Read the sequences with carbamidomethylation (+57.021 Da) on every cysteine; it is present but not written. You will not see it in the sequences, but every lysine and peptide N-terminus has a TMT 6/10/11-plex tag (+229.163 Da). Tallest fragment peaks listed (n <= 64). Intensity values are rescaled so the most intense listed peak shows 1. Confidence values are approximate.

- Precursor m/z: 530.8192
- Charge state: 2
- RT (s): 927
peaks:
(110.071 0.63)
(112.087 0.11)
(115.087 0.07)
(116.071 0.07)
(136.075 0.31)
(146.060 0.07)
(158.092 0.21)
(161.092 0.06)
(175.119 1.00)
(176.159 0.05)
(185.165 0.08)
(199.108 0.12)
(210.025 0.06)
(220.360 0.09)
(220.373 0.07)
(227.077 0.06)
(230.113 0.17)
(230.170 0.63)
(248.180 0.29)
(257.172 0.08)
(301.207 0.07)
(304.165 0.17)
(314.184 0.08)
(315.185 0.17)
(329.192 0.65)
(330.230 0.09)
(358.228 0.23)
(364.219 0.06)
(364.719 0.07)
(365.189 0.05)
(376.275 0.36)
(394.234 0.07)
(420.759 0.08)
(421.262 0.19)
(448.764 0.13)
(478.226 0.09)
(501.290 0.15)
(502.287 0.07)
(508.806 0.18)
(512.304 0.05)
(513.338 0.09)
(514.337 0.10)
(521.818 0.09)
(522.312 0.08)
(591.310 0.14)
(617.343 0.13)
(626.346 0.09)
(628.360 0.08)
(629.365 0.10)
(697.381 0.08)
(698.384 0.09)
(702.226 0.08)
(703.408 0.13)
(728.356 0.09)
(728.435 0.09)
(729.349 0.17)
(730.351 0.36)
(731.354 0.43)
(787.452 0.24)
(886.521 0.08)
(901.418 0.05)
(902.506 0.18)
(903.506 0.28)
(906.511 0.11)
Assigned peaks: 175.12 = y1; 230.17 = intact tag; 787.45 = b6; 358.23 = b1; 158.09 = y1-NH3; 703.41 = y7; 617.34 = b4; 112.09 = imm R-NH3; 521.82 = precursor-H2O 2+; 330.23 = a1; 314.18 = y3-NH3; 886.52 = b7
Match: QTGTLGVR
Probability correct: 95%
Other possibilities: n/a
Modifications: only the fixed ones
Molecular formula: C42[13C]4H82N13[15N]O14
Precursor mass error: -0.1 ppm
Matched intensity: 28%
Bonds covered: 4 of 7
From protein: Efflux RND transporter periplasmic adaptor subunit (DQK91_15645, A0A6P1ZHR5)
Location: 280-287
Protein's organism: Oceanidesulfovibrio marinus

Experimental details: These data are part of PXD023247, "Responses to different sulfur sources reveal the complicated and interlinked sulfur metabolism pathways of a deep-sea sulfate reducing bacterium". This sample is of Oceanidesulfovibrio marinus origin. The sample: run type: fraction series; strain: CS1; material: cells. Protease for the digest: trypsin. Acquired on Q Exactive Plus with HCD.